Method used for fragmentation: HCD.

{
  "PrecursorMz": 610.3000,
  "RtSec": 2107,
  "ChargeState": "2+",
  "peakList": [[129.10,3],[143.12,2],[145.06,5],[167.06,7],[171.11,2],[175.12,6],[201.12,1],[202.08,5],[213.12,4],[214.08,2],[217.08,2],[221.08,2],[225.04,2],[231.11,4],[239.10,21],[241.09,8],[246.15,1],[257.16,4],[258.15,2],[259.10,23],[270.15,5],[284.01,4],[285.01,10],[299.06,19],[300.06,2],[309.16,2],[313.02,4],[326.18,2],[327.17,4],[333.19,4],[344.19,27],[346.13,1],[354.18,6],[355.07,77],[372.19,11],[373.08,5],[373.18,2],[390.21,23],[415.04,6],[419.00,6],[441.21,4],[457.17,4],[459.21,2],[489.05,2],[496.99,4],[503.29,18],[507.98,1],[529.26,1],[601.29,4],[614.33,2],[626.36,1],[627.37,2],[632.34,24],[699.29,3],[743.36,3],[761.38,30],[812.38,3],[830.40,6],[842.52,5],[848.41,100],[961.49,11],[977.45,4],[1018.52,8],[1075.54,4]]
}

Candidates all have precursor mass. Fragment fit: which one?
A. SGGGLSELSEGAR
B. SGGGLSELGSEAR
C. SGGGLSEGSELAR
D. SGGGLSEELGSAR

Best fit: D
Matched b and y ion counts: 13 for A, 13 for B, 13 for C and 15 for D.

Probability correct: 99%
Peak assignments: 175.12 y1, 246.15 y2, 333.19 y3, 390.21 y4, 503.29 y5, 632.34 y6, 761.38 y7, 848.41 y8, 961.49 y9, 1018.52 y10, 1075.54 y11, 145.06 b2, 202.08 b3, 259.10 b4, 372.19 b5, 373.18 y4-17, 614.33 y6-18, 743.36 y7-18, 529.26 y11-18^2, 241.09 b4-18, 354.18 b5-18, 441.21 b6-18, 699.29 b8-18, 812.38 b9-18, 231.11 a4, 344.19 a5, 601.29 precursor-18^2, 143.12 internal GL-28, 171.11 internal GL, 201.12 internal LS, 217.08 internal SE, 258.15 internal GLS, 346.13 internal SEE